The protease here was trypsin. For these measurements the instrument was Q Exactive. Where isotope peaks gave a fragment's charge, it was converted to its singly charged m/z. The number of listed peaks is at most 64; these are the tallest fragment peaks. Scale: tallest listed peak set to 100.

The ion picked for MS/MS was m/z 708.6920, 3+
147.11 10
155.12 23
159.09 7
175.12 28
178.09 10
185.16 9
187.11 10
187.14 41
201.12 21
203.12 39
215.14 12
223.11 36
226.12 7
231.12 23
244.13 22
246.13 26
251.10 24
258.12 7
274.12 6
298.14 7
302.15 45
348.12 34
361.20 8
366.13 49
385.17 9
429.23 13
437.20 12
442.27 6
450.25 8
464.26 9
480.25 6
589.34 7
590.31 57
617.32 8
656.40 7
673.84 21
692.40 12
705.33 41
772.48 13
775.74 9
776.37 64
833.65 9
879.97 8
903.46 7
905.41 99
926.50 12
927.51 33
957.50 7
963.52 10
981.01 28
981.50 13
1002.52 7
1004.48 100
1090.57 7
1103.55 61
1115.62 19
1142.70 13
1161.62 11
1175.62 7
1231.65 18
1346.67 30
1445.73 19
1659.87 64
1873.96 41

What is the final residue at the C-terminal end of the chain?
R, that is, arginine.

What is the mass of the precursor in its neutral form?
That works out to 2123.054 Da: (m/z − 1.00728) × 3.

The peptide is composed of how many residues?
Residue count: 18.

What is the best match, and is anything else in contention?
1. YSDVTLVDKVVEADTQWR	secure, 99%

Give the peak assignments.
159.09	imm(W)
175.12	y1
187.14	int(TL-CO)
201.12	int(VT)
215.14	int(TL)
223.11	a2
244.13	int(DK)
251.10	b2
348.12	b3-H2O
361.20	y2
366.13	b3
429.23	int(DVTL)
442.27	int(VDKV)
590.31	y4
673.84	y11^2
705.33	y5
776.37	y6
879.97	y15^2
905.41	y7
981.01	y17^2
1004.48	y8
1103.55	y9
1231.65	y10
1346.67	y11
1445.73	y12
1659.87	y14
1873.96	y16